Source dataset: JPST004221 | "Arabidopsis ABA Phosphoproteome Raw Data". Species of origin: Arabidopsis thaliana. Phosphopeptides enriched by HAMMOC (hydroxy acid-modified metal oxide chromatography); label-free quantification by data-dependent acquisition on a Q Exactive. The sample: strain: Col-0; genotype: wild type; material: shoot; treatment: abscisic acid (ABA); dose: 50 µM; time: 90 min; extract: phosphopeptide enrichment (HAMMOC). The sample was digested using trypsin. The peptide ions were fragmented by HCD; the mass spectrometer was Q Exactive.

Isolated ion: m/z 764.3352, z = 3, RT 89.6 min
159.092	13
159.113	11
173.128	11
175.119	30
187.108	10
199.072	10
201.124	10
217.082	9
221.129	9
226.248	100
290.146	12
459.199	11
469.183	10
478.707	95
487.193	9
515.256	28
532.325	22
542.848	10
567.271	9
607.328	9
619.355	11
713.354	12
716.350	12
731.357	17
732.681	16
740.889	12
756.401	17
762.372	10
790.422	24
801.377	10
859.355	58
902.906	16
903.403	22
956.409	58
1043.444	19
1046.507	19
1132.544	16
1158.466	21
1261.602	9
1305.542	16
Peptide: ENGWPTSTIFDSPPQNDDDR (confidence 90%)
Mods: none; Calculated mass: 2289.9774 Da; Precursor error: +2.8 ppm; Cleavages seen: 8 of 19; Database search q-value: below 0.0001; Measured neutral mass: 2289.984 Da
Assigned peaks:
- 159.092: imm(W)
- 175.119: y1
- 290.146: y2
- 459.199: a4
- 469.183: b4-18
- 478.707: y8^2
- 487.193: b4
- 859.355: y7
- 902.906: y16^2
- 903.403: y16^2 isotope
- 956.409: y8
- 1043.444: y9
- 1158.466: y10
- 1305.542: y11